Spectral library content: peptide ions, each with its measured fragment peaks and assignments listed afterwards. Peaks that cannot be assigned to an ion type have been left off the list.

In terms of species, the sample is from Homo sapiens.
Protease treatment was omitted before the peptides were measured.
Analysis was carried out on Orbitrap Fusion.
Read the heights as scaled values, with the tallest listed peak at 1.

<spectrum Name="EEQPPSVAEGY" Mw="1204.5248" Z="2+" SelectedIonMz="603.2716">
<mz>102.05 136.08 182.08 221.09 231.10 239.10 241.08 258.11 259.09 264.13 282.14 350.14 369.14 381.21 421.17 452.25 581.29 722.34 767.36 819.39</mz>
<intensity>0.14 1.00 0.55 0.10 0.05 0.43 0.13 0.11 0.04 0.13 0.17 0.13 0.19 0.22 0.04 0.26 0.33 0.05 0.22 0.35</intensity>
<ion>"a1+" "imm Y" "y1+" "y2-H2O+" "a2+" "y2+" "b2-H2O+" "internal-AEG" "b2+" "internal-PPS-H2O" "internal-PPS" "y3-H2O+" "b3-H2O+" "internal-PPSV" "y4-H2O+" "internal-PPSVA" "internal-PPSVAE" "y7+" "b7+" "y8+"</ion>
</spectrum>
Confidence: 99%

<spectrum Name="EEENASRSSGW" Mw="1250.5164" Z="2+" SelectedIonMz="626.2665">
<mz>102.05 159.09 205.10 231.10 241.08 259.09 262.12 592.28 679.32 750.36 864.39 972.40 993.44</mz>
<intensity>0.12 0.12 0.24 0.14 0.30 0.15 0.12 0.12 1.00 0.66 0.64 0.16 0.67</intensity>
<ion>"a1+" "imm W" "y1+" "a2+" "b2-H2O+" "b2+" "y2+" "y5+" "y6+" "y7+" "y8+" "b9-H2O+" "y9+"</ion>
</spectrum>
Confidence: 99%